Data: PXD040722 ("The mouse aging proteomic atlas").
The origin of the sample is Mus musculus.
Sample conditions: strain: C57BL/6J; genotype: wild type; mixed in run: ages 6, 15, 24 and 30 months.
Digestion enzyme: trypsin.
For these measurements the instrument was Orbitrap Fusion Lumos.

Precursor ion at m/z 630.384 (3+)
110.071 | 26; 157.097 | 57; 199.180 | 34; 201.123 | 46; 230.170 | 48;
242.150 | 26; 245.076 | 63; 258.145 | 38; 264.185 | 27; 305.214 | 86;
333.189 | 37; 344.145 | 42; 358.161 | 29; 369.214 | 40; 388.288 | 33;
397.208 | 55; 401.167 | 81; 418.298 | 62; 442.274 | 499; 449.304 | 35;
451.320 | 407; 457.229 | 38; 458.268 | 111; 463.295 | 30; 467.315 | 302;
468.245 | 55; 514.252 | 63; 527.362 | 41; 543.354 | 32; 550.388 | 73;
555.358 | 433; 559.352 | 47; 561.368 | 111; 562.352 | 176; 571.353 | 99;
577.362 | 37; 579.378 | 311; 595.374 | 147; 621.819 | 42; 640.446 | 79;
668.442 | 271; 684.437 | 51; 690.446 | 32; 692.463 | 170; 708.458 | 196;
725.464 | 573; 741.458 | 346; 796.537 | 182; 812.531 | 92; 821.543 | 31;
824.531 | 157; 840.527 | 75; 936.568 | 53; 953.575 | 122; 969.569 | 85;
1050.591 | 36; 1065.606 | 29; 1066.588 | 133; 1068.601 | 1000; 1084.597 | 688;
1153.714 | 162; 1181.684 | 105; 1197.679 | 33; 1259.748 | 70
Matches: no peptide assigned